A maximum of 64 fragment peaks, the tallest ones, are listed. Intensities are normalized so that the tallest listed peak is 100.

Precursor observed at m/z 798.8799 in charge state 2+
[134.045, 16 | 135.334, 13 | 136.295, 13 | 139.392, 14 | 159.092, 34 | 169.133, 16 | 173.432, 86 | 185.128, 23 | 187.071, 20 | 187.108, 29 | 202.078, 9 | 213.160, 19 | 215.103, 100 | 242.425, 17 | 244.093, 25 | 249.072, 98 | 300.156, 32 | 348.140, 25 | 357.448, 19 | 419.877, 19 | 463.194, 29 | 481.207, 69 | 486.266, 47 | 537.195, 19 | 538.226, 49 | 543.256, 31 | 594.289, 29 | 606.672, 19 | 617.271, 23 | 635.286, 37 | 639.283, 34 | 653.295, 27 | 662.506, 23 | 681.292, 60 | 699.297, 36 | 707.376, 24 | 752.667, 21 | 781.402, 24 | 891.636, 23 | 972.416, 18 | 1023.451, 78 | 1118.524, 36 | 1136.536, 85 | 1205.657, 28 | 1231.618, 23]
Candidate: ALDWGPGGGPDLIVDD [0.99]
Theoretical neutral mass: 1595.7468 Da
Backbone bonds with an ion: 8 of 15
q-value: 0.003
Precursor neutral mass: 1595.745 Da
Specificity: one end was not made by the enzyme
Assignments: y1 134.045, y2 249.072, y3 348.140, b2 185.128, b3 300.156, b5 543.256, b11 1023.451, b12 1136.536, b12-H2O 1118.524, b13-H2O 1231.618, internal-PGGGPD 481.207, Imm-W 159.092

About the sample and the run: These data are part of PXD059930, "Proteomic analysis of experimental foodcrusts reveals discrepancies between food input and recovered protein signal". Cleavage enzyme: trypsin. Instrument and fragmentation method: Orbitrap Fusion, HCD.